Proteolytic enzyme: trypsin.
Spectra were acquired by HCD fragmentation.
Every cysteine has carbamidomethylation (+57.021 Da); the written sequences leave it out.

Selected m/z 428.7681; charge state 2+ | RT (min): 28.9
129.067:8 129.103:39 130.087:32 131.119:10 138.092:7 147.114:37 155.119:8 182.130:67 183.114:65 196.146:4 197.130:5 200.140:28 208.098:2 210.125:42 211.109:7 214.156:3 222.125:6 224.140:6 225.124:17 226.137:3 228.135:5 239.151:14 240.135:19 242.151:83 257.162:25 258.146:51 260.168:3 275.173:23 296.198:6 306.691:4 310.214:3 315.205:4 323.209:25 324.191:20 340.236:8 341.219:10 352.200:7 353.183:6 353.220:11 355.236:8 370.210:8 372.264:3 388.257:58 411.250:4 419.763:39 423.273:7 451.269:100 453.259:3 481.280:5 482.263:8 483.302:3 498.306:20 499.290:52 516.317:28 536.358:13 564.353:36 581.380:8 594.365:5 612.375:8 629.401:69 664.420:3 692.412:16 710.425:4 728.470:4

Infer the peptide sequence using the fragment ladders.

Given a precursor m/z of 428.7681 and a charge of 2+, the neutral mass equals 855.522 Da.

With water plus a proton (19.018) as the starting point, the y ladder from the C-terminus reads:
y1 147.114: +128.096 = K
y2 275.173: +128.059 = Q
y3 388.257: +113.084 = L/I
y4 516.317: +128.060 = Q
y5 629.401: +113.084 = L/I
y6 728.470: +99.069 = V
Step from the last y ion to MH+: 128.06 = Q

The b-ion series, read from the N-terminus, with a start of 1.007 (one proton):
b2 228.135: +227.128 = a mass that would fit A + R, or L/I + N, or Q + V
b3 341.219: +113.084 = L/I
b? 710.425: +369.206 = an open gap
MH+ minus water minus the last b ion: 128.09 = K

matched_peptide = QVLQIQK; calculated_mass = 855.518 Da. Telling L from I takes more than these masses.

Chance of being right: 99%
Interpreted peaks: 147.114 y1 +K, 275.173 y2 +Q, 388.257 y3 +I, 516.317 y4 +Q, 629.401 y5 +L, 315.205 y5 2+, 728.470 y6 +V, 228.135 b2 +QV, 341.219 b3 +L, 710.425 b6 +QIQ, 129.103 y1-H2O, 130.087 y1-NH3, 257.162 y2-H2O, 258.146 y2-NH3, 498.306 y4-H2O, 499.290 y4-NH3, 612.375 y5-NH3, 306.691 y5-NH3 2+, 210.125 b2-H2O, 211.109 b2-NH3, 323.209 b3-H2O, 324.191 b3-NH3, 451.269 b4-H2O, 564.353 b5-H2O, 692.412 b6-H2O, 200.140 a2, 419.763 prec-H2O 2+, 214.156 int. LQ-CO, 242.151 int. LQ, 355.236 int. LQI, 370.210 int. QIQ